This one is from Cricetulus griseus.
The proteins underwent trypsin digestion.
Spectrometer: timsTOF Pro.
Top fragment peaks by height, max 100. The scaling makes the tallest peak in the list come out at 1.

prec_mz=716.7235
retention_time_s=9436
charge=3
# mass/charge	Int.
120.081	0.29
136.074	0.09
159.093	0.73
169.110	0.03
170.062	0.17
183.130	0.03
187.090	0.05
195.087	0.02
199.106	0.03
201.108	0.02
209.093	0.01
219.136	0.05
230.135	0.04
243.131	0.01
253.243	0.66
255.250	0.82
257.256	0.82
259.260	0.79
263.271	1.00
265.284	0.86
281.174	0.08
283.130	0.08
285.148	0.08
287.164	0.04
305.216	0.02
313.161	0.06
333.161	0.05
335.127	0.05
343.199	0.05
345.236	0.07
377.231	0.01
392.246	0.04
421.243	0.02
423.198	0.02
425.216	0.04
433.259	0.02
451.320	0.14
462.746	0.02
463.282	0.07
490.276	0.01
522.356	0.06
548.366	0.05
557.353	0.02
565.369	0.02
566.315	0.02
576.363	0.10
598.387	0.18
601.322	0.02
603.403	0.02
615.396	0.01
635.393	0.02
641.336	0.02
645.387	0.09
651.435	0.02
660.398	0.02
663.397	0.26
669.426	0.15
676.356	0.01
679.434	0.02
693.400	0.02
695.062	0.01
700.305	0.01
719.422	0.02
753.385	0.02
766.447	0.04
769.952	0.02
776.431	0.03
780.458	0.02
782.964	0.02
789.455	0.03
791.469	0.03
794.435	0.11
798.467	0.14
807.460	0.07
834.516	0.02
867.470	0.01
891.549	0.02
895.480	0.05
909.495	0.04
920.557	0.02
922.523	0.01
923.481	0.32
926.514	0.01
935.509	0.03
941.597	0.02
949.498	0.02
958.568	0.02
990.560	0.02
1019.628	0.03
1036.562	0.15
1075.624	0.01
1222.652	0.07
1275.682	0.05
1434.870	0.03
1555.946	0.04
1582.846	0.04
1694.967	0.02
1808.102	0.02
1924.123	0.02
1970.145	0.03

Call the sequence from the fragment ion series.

The neutral mass of the precursor (m/z 716.7235, 3+) is 2147.149 Da.

y ions in order from the C-terminus, measured from water plus a proton (19.018):
y1 451.320: +432.302 = K(+304.21)
y2 598.387: +147.067 = F
y3 669.426: +71.039 = A
y4 798.467: +129.041 = E
y5 926.514: +128.047 = Q
How far from the last y ion to MH+? 1221.64 = a gap (residues unknown)

b-ion ladder, read starting at the N-terminus, from a single proton (1.007):
b1 392.246: +391.239 = S with the terminal +304.21
b2 463.282: +71.036 = A
b3 576.363: +113.081 = L/I
b4 663.397: +87.034 = S
b5 794.435: +131.038 = M
b6 923.481: +129.046 = E
b7 1036.562: +113.081 = L/I
b8 1222.652: +186.090 = W

The matched peptide reads [TMTpro]-SAISMELWQEAFK[TMTpro] and has a calculated mass of 2147.158 Da. Note that the steps do not separate L from I.

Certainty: 99%
Peak labels: y1 (451.32), y2 (598.39), y3 (669.43), y4 (798.47), y5 (926.51), b1 (392.25), b2 (463.28), b3 (576.36), b4 (663.40), b5 (794.44), b6 (923.48), b7 (1036.56), b8 (1222.65), y4-H2O (780.46), y5-NH3 (909.50), b4-H2O (645.39), b5-H2O (776.43), a3 (548.37), a5 (766.45), a6 (895.48), imm(F) (120.08), imm(W) (159.09), cleaved tag (305.22)